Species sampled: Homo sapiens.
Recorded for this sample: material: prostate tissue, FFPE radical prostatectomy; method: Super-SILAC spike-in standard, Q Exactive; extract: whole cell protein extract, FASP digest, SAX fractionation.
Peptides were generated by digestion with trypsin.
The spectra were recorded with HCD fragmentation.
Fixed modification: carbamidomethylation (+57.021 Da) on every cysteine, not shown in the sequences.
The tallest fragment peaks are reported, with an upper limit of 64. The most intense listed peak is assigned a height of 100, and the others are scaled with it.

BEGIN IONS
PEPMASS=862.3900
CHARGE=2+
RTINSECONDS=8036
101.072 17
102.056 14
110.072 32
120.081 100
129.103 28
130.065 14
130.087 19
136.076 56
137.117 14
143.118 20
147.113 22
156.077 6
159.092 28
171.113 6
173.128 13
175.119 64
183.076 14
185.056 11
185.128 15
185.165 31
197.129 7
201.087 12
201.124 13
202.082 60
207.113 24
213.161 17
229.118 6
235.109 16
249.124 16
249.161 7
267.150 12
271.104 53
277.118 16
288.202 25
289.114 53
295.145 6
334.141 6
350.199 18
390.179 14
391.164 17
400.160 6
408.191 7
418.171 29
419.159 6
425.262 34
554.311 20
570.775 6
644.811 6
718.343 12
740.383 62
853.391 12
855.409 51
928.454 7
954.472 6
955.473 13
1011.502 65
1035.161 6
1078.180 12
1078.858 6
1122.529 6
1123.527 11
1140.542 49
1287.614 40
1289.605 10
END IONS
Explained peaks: {"imm E": 102.056, "imm H": 110.072, "imm F": 120.081, "imm W": 159.092, "y1": 175.119, "b2-NH3": 185.056, "b2": 202.082, "int SF-CO": 207.113, "int SF": 235.109, "int FE-CO": 249.124, "int FF-CO": 267.150, "b3-H2O": 271.104, "int FE": 277.118, "y2": 288.202, "b3": 289.114, "int FF": 295.145, "int FEG": 334.141, "b4-H2O": 418.171, "b4-NH3": 419.159, "y3": 425.262, "y4": 554.311, "y9^2+": 570.775, "y5": 740.383, "precursor-NH3^2+": 853.391, "y6": 855.409, "y7": 954.472, "y7 M+1": 955.473, "y8": 1011.502, "y9-H2O": 1122.529, "y9-NH3": 1123.527, "y9": 1140.542, "y10": 1287.614}
Candidate peptides:
#1 SNSFFEGVDWEHIR as its M+1 isotope (0.90)
PTMs: none
Share of listed intensity explained: 67%
Backbone bonds with an ion: 12 of 13
Source protein: Serine/threonine-protein kinase 38 (STK38, Q15208)
Position in protein: 378-391
Residues the ladder does not order: S1-N2